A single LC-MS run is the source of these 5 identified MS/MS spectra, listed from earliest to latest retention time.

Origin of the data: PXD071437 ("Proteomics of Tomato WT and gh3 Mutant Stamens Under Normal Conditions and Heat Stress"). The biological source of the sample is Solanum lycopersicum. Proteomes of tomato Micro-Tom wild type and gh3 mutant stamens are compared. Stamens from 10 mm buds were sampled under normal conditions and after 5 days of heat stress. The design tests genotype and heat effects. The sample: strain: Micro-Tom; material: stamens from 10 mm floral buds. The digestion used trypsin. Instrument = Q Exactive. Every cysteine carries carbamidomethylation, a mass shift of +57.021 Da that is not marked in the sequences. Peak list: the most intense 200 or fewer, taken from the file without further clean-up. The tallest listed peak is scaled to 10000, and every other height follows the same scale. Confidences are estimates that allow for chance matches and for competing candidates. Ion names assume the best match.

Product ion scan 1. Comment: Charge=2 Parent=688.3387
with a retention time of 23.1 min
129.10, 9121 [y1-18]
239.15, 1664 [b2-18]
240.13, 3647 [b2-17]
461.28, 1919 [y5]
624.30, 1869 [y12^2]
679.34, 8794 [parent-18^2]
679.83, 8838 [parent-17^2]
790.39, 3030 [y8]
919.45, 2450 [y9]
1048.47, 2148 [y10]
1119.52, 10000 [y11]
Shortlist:
1) QKAEEEAESGGLK, 0.99
Mass error: +0.1 ppm | Cleavages seen: 6 of 12 | Stretches of unproven order: E6-E8, S9-K13

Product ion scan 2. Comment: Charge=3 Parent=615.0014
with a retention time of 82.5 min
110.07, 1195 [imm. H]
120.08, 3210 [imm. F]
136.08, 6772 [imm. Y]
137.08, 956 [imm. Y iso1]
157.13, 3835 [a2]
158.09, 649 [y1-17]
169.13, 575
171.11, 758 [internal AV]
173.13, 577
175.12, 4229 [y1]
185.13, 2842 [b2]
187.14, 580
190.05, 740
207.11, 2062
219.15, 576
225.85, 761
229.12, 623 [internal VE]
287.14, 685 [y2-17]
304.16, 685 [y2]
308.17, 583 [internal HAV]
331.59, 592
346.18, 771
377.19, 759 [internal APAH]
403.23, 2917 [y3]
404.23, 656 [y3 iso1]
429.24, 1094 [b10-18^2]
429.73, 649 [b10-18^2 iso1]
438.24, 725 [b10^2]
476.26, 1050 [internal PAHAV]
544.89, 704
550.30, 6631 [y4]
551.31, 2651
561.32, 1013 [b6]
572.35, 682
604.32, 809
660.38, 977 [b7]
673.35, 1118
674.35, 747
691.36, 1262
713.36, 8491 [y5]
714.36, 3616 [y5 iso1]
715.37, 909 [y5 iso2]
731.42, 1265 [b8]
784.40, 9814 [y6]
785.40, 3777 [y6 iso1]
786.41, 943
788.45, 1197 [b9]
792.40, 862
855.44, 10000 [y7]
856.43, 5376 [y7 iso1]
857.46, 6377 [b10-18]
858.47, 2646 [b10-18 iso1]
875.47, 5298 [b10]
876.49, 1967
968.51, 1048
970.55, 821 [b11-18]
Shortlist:
1) LAPAHAVAGSIAAYFVER, 0.99
Mass error: +1.9 ppm | Cleavages seen: 13 of 17 | Stretches of unproven order: L1-A2, P3-A6

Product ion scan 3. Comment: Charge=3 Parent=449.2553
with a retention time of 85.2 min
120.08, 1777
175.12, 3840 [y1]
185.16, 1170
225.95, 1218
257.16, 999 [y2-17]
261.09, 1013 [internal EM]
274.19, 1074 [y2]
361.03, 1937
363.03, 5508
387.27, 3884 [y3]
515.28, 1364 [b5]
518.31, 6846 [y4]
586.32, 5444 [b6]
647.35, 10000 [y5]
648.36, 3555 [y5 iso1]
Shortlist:
1) KTVADAIEMLVR, 0.99
Mass error: +0.4 ppm | Cleavages seen: 7 of 11 | Stretches of unproven order: K1-D5

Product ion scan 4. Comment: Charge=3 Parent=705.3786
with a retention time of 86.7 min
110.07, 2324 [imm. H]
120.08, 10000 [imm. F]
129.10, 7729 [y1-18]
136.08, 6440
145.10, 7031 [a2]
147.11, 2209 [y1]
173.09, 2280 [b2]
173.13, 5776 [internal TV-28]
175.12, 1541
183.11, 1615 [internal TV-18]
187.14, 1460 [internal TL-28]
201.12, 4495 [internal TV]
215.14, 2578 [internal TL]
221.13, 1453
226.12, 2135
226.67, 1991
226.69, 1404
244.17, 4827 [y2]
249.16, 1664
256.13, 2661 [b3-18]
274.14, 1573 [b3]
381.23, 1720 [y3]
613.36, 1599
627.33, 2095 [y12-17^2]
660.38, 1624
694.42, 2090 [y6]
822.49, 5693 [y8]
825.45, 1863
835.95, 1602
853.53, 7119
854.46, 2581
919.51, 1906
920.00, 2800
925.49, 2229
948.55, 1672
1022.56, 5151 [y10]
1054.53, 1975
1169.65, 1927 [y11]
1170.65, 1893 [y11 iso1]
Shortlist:
1) TATVTLAGETFEAGASILHPK, 0.90
Mass error: +4.0 ppm | Cleavages seen: 9 of 20 | Stretches of unproven order: T1-A2, V4-T10, E12-A13, G14-A15, S16-L18

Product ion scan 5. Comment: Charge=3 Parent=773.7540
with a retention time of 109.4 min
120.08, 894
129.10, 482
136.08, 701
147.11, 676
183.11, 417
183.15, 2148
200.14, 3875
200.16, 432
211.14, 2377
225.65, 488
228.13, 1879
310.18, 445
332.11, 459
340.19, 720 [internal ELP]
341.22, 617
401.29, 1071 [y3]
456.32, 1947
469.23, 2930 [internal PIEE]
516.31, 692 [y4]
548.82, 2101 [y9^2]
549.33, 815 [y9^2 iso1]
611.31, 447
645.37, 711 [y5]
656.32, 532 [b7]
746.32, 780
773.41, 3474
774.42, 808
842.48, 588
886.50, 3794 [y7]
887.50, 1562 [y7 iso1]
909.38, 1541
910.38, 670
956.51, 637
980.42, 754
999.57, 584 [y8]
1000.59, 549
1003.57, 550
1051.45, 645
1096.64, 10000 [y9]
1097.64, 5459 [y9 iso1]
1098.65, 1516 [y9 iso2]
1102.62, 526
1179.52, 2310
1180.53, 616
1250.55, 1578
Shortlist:
1) GDLGAELPIEEVPLLQEDIIR, 0.90
Mass error: +1.4 ppm | Cleavages seen: 7 of 20 | Stretches of unproven order: G1-L7, P8-V12, L15-Q16, I19-R21
Likely also present: NILETSGAVAIAGAAAYCEFYK, 3+, precursor 773.72. Ions: y1 147.11, b2 228.13, b3 341.22, y5 746.32, y6 909.38, y7 980.42, y8 1051.45, y10 1179.52, y11 1250.55